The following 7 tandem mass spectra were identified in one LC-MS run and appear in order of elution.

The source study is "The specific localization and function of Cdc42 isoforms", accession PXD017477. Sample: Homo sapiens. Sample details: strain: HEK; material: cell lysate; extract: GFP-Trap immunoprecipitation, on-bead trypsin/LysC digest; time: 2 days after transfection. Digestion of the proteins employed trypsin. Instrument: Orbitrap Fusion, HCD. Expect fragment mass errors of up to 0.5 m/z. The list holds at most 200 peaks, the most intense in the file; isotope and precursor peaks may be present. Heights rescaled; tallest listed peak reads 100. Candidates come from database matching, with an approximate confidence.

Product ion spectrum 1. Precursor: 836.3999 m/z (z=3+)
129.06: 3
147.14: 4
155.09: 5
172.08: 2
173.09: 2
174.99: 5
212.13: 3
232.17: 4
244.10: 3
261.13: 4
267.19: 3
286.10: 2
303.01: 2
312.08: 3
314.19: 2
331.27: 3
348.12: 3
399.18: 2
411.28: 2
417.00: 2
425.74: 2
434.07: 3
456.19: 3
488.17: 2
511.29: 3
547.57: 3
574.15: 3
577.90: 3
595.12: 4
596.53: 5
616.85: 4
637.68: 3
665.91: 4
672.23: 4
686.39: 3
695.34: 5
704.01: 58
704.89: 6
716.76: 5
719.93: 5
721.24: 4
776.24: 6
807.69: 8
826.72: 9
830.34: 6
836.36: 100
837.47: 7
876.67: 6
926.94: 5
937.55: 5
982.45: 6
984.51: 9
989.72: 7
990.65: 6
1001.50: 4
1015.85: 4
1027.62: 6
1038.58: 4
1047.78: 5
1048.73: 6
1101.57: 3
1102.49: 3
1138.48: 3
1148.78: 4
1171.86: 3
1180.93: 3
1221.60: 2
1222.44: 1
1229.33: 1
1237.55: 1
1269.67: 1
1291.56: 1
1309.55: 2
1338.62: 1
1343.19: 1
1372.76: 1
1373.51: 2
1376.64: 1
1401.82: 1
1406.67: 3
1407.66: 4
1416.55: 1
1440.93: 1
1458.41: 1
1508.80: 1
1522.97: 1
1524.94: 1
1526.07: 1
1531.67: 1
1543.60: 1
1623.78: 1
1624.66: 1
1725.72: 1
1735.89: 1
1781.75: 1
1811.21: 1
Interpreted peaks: 147.14 [y1], 244.10 [y2], 331.27 [y3], 686.39 [y6], 1309.55 [y12], 1406.67 [y13], 704.01 [y13^2], 826.72 [y15^2], 876.67 [y16^2], 1027.62 [y19^2], 1148.78 [y21^2], 212.13 [b2], 1101.57 [b10], 1623.78 [b15], 129.06 [y1-H2O], 314.19 [y3-NH3], 830.34 [prec-H2O^3], 1102.49 [b10 13C]
Best hit: NPNQSSQVMDPPTARPTEPESPK
Reliability: 0.90

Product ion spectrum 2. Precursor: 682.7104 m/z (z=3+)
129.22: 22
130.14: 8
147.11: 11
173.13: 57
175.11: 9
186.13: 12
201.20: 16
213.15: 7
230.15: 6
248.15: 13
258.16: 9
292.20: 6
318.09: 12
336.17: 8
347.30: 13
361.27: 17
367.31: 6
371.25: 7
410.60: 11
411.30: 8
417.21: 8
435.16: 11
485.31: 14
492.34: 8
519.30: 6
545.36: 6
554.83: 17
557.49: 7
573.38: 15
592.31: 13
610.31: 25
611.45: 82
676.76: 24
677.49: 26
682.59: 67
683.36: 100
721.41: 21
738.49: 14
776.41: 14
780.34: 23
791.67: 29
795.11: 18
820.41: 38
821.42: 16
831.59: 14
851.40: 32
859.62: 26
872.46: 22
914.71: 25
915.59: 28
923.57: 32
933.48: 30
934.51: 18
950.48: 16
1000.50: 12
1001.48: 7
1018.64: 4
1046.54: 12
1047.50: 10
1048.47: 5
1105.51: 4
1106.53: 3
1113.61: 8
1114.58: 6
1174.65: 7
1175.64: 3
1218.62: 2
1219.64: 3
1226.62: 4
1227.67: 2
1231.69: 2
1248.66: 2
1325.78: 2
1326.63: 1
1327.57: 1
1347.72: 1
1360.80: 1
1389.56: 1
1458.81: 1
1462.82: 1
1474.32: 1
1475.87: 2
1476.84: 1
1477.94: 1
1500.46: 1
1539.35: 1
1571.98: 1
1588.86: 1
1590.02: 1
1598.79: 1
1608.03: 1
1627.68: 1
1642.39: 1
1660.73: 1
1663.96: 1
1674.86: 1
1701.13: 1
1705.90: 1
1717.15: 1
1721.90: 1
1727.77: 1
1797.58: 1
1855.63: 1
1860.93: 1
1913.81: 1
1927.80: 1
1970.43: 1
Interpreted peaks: 147.11 [y1], 248.15 [y2], 361.27 [y3], 573.38 [y5], 872.46 [y8], 1000.50 [y9], 1113.61 [y10], 557.49 [y10^2], 1226.62 [y11], 1325.78 [y12], 519.30 [b4], 721.41 [b6], 820.41 [b7], 410.60 [b7^2], 933.48 [b8], 1046.54 [b9], 1174.65 [b10], 1231.69 [b11], 950.48 [b17^2], 230.15 [y2-H2O], 129.22 [a1 or y1-H2O], 676.76 [prec-H2O^3], 821.42 [b7 13C], 934.51 [b8 13C], 1001.48 [y9 13C], 1047.50 [b9 13C], 1114.58 [y10 13C], 1175.64 [b10 13C], 1227.67 [y11 13C], 1326.63 [y12 13C]
Best hit: RAYQCVVLLQGKNPDITK
Reliability: 0.90

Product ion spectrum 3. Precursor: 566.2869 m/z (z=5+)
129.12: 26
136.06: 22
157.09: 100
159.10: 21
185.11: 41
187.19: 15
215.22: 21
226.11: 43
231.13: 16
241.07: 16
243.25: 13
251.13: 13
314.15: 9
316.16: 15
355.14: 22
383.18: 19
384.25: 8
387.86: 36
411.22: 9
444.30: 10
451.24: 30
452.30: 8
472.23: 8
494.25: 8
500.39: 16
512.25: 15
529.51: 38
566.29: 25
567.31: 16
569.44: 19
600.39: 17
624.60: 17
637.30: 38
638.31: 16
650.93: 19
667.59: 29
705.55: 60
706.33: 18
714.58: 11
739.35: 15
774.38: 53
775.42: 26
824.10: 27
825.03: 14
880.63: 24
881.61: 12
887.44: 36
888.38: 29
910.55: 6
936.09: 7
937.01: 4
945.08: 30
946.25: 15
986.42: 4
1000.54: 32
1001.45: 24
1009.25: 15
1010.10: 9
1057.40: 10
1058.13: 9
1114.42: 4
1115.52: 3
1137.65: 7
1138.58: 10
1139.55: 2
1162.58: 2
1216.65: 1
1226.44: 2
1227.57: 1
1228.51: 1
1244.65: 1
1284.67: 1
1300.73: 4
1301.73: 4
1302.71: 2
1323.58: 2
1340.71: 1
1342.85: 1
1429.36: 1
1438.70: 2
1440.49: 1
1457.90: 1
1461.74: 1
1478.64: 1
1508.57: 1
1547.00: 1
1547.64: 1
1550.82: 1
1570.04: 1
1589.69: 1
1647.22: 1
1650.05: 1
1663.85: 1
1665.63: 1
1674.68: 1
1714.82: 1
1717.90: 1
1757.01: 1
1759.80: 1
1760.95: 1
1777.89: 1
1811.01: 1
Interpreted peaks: 451.24 [y3], 226.11 [y3^2], 637.30 [y5], 774.38 [y6], 387.86 [y6^2], 887.44 [y7], 444.30 [y7^2], 1000.54 [y8], 1137.65 [y9], 569.44 [y9^2], 1300.73 [y10], 650.93 [y10^2], 824.10 [y13^2], 880.63 [y14^2], 945.08 [y15^2], 1009.25 [y16^2], 1057.40 [y17^2], 705.55 [y17^3], 739.35 [y18^3], 185.11 [b2], 314.15 [b3], 936.09 [y15-H2O^2], 472.23 [a5], 157.09 [a2 or y1-H2O], 136.06 [Y immonium], 452.30 [y3 13C], 638.31 [y5 13C], 775.42 [y6 13C], 1001.45 [y8 13C]
Best hit: ALEEGLTPQEICDKYHIIHADIYR
Reliability: 0.90

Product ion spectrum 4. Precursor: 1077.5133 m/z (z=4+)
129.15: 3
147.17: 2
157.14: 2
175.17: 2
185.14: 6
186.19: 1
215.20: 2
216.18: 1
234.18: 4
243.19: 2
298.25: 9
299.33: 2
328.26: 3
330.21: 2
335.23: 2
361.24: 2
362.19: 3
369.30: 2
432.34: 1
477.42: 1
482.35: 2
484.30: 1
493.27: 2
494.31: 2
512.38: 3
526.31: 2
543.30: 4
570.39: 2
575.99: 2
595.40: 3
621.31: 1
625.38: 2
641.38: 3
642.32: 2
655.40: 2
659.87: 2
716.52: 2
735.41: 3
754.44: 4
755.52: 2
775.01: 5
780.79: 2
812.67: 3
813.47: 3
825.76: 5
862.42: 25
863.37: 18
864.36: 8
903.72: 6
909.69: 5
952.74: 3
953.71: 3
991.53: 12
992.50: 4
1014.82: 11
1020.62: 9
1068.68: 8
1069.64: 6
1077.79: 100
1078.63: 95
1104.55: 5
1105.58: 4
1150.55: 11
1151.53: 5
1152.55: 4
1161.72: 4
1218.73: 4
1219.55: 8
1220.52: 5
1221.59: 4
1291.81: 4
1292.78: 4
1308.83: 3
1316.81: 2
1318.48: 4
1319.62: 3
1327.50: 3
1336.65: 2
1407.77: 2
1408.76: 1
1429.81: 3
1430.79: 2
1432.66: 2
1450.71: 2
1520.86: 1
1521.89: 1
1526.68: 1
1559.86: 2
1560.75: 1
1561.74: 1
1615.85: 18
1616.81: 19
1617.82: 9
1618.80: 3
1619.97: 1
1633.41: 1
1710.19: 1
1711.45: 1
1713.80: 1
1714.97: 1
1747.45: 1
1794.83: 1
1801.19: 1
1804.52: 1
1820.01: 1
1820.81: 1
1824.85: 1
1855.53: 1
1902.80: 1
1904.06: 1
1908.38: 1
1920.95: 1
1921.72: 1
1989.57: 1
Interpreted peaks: 147.17 [y1], 234.18 [y2], 362.19 [y3], 493.27 [y4], 621.31 [y5], 735.41 [y6], 432.34 [y7^2], 1150.55 [y10], 575.99 [y10^2], 625.38 [y11^2], 1336.65 [y12], 1450.71 [y13], 716.52 [b6], 1161.72 [b22^2], 775.01 [b22^3], 812.67 [b23^3], 1291.81 [b24^2], 909.69 [b26^3], 991.53 [b28^3], 1020.62 [b29^3], 129.15 [y1-H2O], 1520.86 [b29-H2O^2], 1713.80 [b33-H2O^2]
Best hit: IDRSMIGEPTNFVHTAHVGSGDLFSGMNSVSSIQNQMQSK
Reliability: 0.99

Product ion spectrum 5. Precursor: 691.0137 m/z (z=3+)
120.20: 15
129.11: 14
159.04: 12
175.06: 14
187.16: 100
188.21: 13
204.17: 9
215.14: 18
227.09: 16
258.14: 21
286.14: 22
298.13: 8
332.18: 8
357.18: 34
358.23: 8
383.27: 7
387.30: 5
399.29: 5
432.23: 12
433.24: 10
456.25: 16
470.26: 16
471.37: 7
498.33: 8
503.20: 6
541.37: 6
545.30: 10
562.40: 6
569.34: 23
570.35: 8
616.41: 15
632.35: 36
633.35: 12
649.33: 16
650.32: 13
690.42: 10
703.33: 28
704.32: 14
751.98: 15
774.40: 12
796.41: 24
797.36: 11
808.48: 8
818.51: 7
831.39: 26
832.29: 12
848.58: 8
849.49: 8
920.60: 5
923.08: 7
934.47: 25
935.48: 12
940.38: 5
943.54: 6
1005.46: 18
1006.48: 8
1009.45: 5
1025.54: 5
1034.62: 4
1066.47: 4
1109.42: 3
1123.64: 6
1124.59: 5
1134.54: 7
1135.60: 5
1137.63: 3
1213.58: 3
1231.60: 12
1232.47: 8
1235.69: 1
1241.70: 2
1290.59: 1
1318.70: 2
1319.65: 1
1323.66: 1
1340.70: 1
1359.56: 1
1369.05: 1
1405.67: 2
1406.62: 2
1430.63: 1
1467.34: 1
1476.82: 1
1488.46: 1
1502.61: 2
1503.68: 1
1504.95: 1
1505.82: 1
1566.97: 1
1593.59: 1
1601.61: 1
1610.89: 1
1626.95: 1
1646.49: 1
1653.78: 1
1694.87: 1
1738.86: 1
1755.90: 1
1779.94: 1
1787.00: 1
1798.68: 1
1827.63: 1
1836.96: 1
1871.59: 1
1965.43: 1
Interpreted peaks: 175.06 [y1], 432.23 [y3], 545.30 [y4], 632.35 [y5], 703.33 [y6], 774.40 [y7], 831.39 [y8], 934.47 [y9], 1005.46 [y10], 503.20 [y10^2], 1134.54 [y11], 1231.60 [y12], 616.41 [y12^2], 1405.67 [y14], 751.98 [y15^2], 808.48 [y16^2], 286.14 [b2], 357.18 [b3], 456.25 [b4], 569.34 [b5], 1066.47 [b10], 1137.63 [b11], 649.33 [b13^2], 1213.58 [y12-H2O], 258.14 [a2], 541.37 [a5], 159.04 [W immonium], 358.23 [b3 13C], 570.35 [b5 13C], 633.35 [y5 13C], 704.32 [y6 13C], 832.29 [y8 13C], 935.48 [y9 13C], 1006.48 [y10 13C], 1135.60 [y11 13C], 1232.47 [y12 13C], 1406.62 [y14 13C]
Best hit: VWAVLPSSPEACGAASLQER
Reliability: 0.90

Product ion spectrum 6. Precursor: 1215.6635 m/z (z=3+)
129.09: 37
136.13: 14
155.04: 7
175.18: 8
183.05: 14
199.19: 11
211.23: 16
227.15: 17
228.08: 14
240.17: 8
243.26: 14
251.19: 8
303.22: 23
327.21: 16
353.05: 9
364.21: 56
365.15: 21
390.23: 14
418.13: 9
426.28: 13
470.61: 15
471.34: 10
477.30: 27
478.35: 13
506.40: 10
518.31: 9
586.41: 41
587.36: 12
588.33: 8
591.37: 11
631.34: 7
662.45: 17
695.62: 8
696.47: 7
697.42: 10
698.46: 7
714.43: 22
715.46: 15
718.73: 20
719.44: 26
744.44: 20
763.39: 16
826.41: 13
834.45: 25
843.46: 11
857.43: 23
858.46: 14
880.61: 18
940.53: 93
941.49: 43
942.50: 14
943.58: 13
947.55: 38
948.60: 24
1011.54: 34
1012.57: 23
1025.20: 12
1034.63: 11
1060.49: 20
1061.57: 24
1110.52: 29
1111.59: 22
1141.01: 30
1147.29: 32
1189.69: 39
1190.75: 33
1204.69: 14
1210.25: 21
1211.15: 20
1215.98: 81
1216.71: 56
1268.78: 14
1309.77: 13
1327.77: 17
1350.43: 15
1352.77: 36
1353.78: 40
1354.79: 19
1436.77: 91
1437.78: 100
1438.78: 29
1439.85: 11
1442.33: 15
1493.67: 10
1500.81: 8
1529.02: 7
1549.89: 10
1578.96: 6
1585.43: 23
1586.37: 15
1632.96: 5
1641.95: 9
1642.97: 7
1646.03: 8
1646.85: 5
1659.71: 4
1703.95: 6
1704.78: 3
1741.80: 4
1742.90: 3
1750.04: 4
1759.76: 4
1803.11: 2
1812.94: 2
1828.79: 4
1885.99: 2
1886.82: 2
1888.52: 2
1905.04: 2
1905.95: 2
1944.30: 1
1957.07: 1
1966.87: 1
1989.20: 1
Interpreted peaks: 303.22 [y2], 418.13 [y3], 843.46 [y8], 940.53 [y9], 1011.54 [y10], 506.40 [y10^2], 1110.52 [y11], 1436.77 [y15], 1549.89 [y16], 880.61 [y18^2], 1147.29 [y23^2], 227.15 [b2], 364.21 [b3], 183.05 [b3^2], 477.30 [b4], 591.37 [b5], 662.45 [b6], 763.39 [b7], 834.45 [b8], 947.55 [b9], 1060.49 [b10], 1189.69 [b11], 1352.77 [b12], 1578.96 [b14], 1741.80 [b15], 1828.79 [b16], 1885.99 [b17], 1750.04 [b34^2], 129.09 [y1-H2O], 826.41 [y8-NH3], 1025.20 [y21-H2O^2], 199.19 [a2], 136.13 [Y immonium], 941.49 [y9 13C], 948.60 [b9 13C], 1012.57 [y10 13C], 1111.59 [y11 13C], 1190.75 [b11 13C], 1437.78 [y15 13C], 1742.90 [b15 13C]
Best hit: LLHINATALLEYPEYSGPLLPASAVAPGPSALDRK
Reliability: 0.99

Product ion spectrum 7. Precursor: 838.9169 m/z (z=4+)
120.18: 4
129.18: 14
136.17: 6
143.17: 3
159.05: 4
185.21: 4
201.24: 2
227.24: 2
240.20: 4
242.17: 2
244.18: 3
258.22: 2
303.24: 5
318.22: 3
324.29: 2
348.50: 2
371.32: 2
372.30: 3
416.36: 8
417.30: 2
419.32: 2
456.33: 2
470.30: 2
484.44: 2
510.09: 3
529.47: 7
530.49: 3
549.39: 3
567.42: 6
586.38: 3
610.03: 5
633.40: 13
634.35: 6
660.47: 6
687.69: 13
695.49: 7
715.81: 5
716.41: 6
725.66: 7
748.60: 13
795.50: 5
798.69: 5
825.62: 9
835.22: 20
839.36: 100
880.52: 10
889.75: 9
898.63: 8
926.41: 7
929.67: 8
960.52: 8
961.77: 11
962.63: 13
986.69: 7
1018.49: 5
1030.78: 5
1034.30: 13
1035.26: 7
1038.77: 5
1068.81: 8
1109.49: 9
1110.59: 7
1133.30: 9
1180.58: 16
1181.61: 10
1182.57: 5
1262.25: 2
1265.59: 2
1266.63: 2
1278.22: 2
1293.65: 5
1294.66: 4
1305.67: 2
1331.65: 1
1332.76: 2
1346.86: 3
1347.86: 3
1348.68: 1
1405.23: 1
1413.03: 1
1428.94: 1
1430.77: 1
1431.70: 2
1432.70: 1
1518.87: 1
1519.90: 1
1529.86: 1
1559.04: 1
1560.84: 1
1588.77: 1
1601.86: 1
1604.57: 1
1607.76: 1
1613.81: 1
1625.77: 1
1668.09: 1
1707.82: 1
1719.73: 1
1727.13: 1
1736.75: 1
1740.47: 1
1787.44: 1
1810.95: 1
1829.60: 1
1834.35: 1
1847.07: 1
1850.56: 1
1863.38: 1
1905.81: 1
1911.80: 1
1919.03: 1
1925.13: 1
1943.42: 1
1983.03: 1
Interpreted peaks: 303.24 [y3], 416.36 [y4], 529.47 [y5], 660.47 [y6], 880.52 [y8], 1109.49 [y10], 1180.58 [y11], 1293.65 [y12], 1430.77 [y13], 715.81 [y13^2], 929.67 [y16^2], 1068.81 [y18^2], 1133.30 [y19^2], 798.69 [y20^3], 633.40 [b5], 960.52 [b8], 748.60 [b12^2], 961.77 [b15^2], 1030.78 [b16^2], 687.69 [b16^3], 1265.59 [b21^2], 1413.03 [b23^2], 136.17 [Y immonium], 159.05 [W immonium], 417.30 [y4 13C], 634.35 [b5 13C], 1110.59 [y10 13C], 1181.61 [y11 13C], 1294.66 [y12 13C]
Best hit: YRLAEPTEKEYDWLQHLANDGYMLLAGR
Reliability: 0.99